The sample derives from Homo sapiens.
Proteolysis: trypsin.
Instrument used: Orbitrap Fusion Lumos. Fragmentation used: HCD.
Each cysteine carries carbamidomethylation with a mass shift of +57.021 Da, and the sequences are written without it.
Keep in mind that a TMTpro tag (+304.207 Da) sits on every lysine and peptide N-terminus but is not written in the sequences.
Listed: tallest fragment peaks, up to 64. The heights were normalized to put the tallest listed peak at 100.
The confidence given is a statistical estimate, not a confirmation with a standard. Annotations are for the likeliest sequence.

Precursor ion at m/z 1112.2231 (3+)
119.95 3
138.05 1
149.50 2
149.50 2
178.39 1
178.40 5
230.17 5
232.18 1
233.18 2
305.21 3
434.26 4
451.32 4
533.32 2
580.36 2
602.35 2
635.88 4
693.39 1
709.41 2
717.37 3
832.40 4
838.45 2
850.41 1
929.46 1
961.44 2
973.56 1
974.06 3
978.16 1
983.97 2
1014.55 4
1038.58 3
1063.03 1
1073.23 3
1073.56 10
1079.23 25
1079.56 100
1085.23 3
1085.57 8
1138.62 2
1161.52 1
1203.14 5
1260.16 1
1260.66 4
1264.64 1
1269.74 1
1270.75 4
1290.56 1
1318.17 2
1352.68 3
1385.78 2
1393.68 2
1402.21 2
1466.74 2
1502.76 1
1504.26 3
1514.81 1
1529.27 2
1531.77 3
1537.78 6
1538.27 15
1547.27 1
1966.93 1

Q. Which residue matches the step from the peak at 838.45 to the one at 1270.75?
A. gap=432.30; residue=lysine (K) with a TMTpro tag; residue mass=432.30

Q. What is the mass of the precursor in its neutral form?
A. A neutral mass of 3333.647 Da follows from (m/z − 1.00728) × 3.

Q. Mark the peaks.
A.
451.32,y(1) +K
580.36,y(2) +E
709.41,y(3) +E
838.45,y(4) +E
1270.75,y(5) +K
635.88,y(5)^2
1385.78,y(6) +D
693.39,y(6)^2
1514.81,y(7) +E
974.06,y(8)^2 +K
1038.58,y(9)^2 +E
1138.62,y(11)^2 +AE
1203.14,y(12)^2 +E
1260.66,y(13)^2 +D
1318.17,y(14)^2 +D
434.26,b(1) +E
533.32,b(2) +V
1352.68,y(15)-H3PO4^2
1402.21,y(16)-H3PO4^2
602.35,b(3)-H3PO4
717.37,b(4)-H3PO4
832.40,b(5)-H3PO4
961.44,b(6)-H3PO4
1161.52,b(8)-H3PO4
1290.56,b(9)-H3PO4
1966.93,b(12)-H3PO4
983.97,b(12)-H3PO4^2
1264.64,b(14)-H3PO4^2
1393.68,b(16)-H3PO4^2
1079.56,prec-H3PO4^3
305.21,whole tag

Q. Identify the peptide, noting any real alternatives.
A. EVS(ph)DDEAEEKEDKEEEK, almost certain

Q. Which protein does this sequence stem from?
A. Heat shock protein HSP 90-alpha (HSP90AA1, P07900), residues 229 to 245.

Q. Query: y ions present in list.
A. y1, y2, y3, y4, y5, y6, y7, y8, y9, y11, y12, y13 and y14.